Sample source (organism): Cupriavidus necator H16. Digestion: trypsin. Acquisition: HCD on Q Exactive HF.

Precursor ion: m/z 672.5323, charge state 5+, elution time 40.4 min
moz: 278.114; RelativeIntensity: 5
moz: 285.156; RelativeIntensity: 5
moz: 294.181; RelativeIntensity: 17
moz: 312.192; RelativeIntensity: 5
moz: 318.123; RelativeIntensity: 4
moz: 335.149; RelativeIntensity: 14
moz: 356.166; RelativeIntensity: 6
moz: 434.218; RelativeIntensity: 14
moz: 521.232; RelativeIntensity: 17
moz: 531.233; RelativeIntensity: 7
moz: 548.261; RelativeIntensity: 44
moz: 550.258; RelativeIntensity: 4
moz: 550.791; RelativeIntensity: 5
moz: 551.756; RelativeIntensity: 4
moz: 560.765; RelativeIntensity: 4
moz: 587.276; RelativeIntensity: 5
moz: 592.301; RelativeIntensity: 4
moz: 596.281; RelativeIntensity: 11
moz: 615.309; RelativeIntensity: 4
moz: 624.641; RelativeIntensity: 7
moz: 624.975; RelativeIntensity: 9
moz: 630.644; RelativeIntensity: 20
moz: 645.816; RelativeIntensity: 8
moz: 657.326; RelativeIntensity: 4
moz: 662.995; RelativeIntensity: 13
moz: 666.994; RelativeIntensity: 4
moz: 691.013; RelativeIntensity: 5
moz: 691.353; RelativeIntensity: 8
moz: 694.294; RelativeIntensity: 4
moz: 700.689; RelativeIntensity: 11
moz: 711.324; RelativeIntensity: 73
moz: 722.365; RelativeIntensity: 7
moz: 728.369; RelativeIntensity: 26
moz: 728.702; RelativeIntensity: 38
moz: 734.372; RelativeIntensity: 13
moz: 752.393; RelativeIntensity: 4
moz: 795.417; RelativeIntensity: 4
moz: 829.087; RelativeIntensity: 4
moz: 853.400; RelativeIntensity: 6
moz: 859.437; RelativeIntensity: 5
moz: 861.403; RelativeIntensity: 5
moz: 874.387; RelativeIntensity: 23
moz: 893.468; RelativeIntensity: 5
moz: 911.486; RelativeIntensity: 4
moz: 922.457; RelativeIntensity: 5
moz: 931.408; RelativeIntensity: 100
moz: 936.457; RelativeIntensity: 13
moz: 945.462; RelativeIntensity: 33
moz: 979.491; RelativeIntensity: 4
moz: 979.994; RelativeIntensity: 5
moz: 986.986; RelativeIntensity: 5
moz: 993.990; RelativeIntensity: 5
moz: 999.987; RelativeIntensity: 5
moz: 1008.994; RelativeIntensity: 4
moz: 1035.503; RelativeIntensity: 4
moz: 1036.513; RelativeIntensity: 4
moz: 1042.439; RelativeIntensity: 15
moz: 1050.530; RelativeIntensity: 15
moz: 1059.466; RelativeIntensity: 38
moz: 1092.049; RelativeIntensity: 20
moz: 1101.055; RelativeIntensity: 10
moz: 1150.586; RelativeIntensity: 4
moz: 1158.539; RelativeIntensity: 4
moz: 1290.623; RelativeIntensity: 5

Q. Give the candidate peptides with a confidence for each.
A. LAGVDHMHTGTAVGKLEGDPLTVQGYYNVC[Carbamidomethyl]R
Confidence in the match: very strong
Also possible: n/a

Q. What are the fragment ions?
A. 278.114 YN internal, 285.156 VQG internal, 294.181 PLT-H2O internal, 312.192 PLT internal, 318.123 y_2-NH3, 335.149 y_2, 356.166 y_5^2, 434.218 y_3, 531.233 y_4-NH3, 548.261 y_4, 551.756 b_11-H2O^2, 560.765 b_11^2, 587.276 b_12-H2O^2, 592.301 b_18^3, 596.281 b_12^2, 630.644 b_19^3, 645.816 b_13^2, 662.995 b_20^3, 694.294 y_5-NH3, 700.689 b_21^3, 711.324 y_5, 734.372 b_22^3, 829.087 b_25^3, 859.437 b_17^2, 861.403 b_8, 874.387 y_6, 931.408 y_7, 936.457 b_19-H2O^2, 945.462 b_19^2, 993.990 b_20^2, 1042.439 y_8-NH3, 1050.530 b_21^2, 1059.466 y_8, 1092.049 b_22-H2O^2, 1101.055 b_22^2, 1150.586 b_23^2, 1158.539 y_9, 1290.623 b_13

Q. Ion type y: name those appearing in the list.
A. y2, y3, y4, y5, y6, y7, y8 and y9.

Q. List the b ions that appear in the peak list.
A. b8, b11, b12, b13, b17, b18, b19, b20, b21, b22, b23 and b25.